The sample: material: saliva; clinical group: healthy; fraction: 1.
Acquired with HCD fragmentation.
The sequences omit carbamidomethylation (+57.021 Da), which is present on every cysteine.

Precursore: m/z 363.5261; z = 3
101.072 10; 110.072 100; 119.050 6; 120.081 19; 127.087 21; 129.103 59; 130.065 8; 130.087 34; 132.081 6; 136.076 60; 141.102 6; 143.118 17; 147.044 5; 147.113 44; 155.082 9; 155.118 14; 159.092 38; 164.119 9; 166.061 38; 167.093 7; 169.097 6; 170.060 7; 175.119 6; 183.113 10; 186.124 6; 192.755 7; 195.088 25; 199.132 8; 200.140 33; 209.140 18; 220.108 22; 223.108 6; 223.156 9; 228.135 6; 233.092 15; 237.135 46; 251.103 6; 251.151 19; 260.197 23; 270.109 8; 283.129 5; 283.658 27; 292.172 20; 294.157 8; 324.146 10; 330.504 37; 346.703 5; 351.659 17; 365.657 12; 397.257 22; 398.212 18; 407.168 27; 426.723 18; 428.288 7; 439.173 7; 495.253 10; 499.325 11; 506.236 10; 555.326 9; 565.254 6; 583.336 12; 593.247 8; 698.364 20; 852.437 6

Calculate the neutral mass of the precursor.
The calculation (m/z − 1.00728) × 3 returns 1087.556 Da.

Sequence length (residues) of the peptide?
Residues: 9.

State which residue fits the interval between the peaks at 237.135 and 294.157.
Measured gap 57.022 versus residue mass 57.021: a match to glycine (G).

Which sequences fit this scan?
VHGPDWHLK, probability 99%

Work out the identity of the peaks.
110.072 [immonium H]; 129.103 [y1-H2O]; 237.135 [b2]; 147.113 [y1]; 159.092 [immonium W]; 330.504 [y8+++]; 130.087 [y1-NH3]; 407.168 [internal HGPD]; 283.658 [y4-NH3++]; 195.088 [internal HG]; 260.197 [y2]; 397.257 [y3]; 127.087 [internal GP-CO]; 292.172 [y4++]; 698.364 [y5]; 251.151 [internal HL]; 426.723 [y7++]; 209.140 [a2]; 398.212 [y6++]; 583.336 [y4]; 495.253 [y8++]; 324.146 [internal WH]; 506.236 [b5]; 223.156 [internal HL-CO]; 155.082 [internal GP]; 294.157 [b3]; 270.109 [internal GPD]; 199.132 [y3++]; 167.093 [internal HG-CO]; 439.173 [internal DWH]; 852.437 [y7]